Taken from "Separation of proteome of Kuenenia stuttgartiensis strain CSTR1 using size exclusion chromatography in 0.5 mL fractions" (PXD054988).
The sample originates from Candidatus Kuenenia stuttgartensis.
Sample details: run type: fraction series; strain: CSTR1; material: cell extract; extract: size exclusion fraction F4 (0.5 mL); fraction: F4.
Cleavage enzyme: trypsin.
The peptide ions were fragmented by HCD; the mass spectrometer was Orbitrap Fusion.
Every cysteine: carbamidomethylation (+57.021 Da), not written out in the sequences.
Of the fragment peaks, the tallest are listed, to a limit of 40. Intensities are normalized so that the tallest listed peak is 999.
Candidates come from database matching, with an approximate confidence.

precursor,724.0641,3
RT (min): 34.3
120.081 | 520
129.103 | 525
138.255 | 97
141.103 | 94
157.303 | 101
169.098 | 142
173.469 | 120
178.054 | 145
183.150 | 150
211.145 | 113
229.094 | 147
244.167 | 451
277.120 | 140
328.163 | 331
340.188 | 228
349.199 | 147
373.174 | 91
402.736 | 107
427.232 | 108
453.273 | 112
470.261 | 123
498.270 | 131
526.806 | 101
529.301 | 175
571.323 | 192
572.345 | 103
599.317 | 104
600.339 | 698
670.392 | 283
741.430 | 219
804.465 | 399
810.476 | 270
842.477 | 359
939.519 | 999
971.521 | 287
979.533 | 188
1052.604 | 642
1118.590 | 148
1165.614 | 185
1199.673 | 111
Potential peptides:
* KVSDVAPIELFETAVNNVKP (0.99)
Formula: C98H160N24O31 | Error: +1.1 ppm | Matched intensity: 77% | Bonds covered: 12 of 19 | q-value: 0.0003 | From protein: Small ribosomal subunit protein uS7 (rpsG, Q1Q142) | Protein positions: 53-72 | Observed mass: 2169.170 Da | Peptide ends: one end was not made by the enzyme | Order not fixed by the main ion series: K1-V5, N16-V18, K19-P20
Ion assignments: b(9) 939.519, b(6) 600.339, b(10) 1052.604, Imm-F 120.081, y(2) 244.167, y(8) 842.477, VNN internal 328.163, y(9) 971.521, y(6) 670.392, b(8) 810.476, PIE internal 340.188, y(7) 741.430, y(5) 571.323, b(5) 529.301, y(10) 1118.590, NN internal 229.094, b(7)^2 349.199, AP internal 169.098, FE internal 277.120, b(9)^2 470.261, b(2)-17 211.145, PIEL internal 453.273, b(11) 1199.673, VNNV internal 427.232, a(6) 572.345, b(10)^2 526.806, AP-28 internal 141.103, SDVA internal 373.174